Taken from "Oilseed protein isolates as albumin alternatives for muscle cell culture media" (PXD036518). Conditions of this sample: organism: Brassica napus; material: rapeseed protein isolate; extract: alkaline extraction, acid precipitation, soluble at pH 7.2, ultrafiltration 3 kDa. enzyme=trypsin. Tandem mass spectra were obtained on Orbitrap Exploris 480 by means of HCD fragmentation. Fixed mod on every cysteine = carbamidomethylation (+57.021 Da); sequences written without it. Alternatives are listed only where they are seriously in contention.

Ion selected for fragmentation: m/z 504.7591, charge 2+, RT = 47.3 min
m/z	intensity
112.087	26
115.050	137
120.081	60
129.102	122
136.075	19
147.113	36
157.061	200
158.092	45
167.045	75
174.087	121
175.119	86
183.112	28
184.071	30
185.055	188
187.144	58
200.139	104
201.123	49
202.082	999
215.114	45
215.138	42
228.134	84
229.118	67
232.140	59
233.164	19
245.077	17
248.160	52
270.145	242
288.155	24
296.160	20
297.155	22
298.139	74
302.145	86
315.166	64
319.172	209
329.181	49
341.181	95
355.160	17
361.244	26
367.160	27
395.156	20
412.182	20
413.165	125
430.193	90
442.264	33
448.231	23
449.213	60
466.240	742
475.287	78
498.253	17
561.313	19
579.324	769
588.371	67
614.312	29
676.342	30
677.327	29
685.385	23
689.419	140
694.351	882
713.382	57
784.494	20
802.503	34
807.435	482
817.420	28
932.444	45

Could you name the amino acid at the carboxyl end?
The residue is arginine (R).

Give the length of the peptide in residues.
The peptide is 9 residues long.

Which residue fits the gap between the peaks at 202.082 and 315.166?
The match is leucine or isoleucine (L/I): gap 113.084, residue mass 113.084.

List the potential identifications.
{"SNLDIFSGR": "secure"}

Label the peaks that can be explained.
112.087 is imm. R-NH3, 120.081 is imm. F, 158.092 is y(1)-NH3, 174.087 is a(2), 175.119 is y(1), 184.071 is b(2)-H2O, 185.055 is b(2)-NH3, 200.139 is internal-NL-CO, 201.123 is internal-LD-CO, 202.082 is b(2), 215.114 is y(2)-NH3, 228.134 is internal-NL, 229.118 is internal-LD, 232.140 is y(2), 297.155 is b(3)-H2O, 298.139 is b(3)-NH3, 302.145 is y(3)-NH3, 315.166 is b(3), 319.172 is y(3), 412.182 is b(4)-H2O, 413.165 is b(4)-NH3, 430.193 is b(4), 448.231 is y(4)-H2O, 449.213 is y(4)-NH3, 466.240 is y(4), 561.313 is y(5)-H2O, 579.324 is y(5), 676.342 is y(6)-H2O, 677.327 is y(6)-NH3, 694.351 is y(6), 807.435 is y(7)

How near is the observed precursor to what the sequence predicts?
Calculated m/z 504.7591 implies an error of 0.0 ppm.

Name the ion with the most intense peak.
The peak at m/z 202.082 comes from b(2), that is, the first 2 residues (SN), charge 1+.

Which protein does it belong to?
(rape) hypothetical protein (DARMORV10_A08P23420.1, A0A817AJZ6, Brassica napus), residues 80 to 88 (shared; other genes: 1).

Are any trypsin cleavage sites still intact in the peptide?
Missed sites: 0.